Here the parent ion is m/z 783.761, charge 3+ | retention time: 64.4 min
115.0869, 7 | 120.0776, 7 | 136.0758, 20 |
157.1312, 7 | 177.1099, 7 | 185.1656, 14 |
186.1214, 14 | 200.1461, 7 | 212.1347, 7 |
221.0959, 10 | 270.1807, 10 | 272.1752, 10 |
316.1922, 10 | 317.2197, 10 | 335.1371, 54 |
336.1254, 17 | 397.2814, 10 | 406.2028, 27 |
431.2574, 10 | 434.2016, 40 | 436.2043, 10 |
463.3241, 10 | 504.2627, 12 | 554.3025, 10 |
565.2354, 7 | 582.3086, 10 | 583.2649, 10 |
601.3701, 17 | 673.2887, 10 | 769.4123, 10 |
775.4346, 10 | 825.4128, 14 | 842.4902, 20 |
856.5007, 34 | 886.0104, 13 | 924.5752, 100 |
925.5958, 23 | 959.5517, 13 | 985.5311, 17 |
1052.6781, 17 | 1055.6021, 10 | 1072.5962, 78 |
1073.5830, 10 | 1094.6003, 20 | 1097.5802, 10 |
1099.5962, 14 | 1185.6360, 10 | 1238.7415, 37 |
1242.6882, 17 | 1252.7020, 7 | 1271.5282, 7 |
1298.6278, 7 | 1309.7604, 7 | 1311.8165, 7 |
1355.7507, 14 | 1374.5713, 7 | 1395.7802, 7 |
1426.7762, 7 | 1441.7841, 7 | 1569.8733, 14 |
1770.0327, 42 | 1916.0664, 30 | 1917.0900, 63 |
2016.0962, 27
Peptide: YGNVFSLQMAWKPVVVVNGLK 0.90
Molecular formula: C111H173N27O27S
Theoretical neutral mass: 2348.2715 Da
Precursor neutral mass: 2348.261 Da
Residues the ladder does not order: Y1-G2, F5-A10, P13-V17, G19-K21
Labelled peaks: y9 at 924.5752, b3 at 335.1371, b4 at 434.2016, y11 at 1238.7415, y17 at 1916.0664, immonium Y at 136.0758, y10 at 1052.6781, b2 at 221.0959, y3 at 317.2197, y4 at 431.2574, internal VVVV at 397.2814

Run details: Digested with trypsin.